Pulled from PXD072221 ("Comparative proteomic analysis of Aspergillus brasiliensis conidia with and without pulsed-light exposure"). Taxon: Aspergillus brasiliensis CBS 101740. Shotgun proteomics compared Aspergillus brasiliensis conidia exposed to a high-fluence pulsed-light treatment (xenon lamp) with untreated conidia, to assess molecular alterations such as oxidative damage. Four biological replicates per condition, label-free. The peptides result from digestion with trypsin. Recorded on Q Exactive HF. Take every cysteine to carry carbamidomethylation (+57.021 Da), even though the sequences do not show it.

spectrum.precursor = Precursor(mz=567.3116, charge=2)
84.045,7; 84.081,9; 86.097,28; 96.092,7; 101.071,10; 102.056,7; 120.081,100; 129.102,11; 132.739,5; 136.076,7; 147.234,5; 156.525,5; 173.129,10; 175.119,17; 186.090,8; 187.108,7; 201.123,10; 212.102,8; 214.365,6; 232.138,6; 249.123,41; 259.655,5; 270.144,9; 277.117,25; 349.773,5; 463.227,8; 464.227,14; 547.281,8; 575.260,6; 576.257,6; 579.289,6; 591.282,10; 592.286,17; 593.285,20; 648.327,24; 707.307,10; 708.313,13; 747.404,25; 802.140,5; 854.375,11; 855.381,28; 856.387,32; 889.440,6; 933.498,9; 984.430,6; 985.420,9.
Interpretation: LSSVVTADVSR
Match confidence: confident, 99%
Chemical formula: C47H84N14O18
Mass error: -0.1 ppm
Backbone bonds with an ion: 5 of 10
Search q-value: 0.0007
Taxon: Aspergillus brasiliensis
Neutral mass: 1132.609 Da
What each peak is:
| m/z | ion |
|---|---|
| 175.119 | y(1) |
| 547.281 | y(5) |
| 648.327 | y(6) |
| 747.404 | y(7) |
| 933.498 | y(9) |
| 201.123 | b(2) |
| 270.144 | b(3)-H2O |
| 173.129 | a(2) |
| 86.097 | imm(L/I) |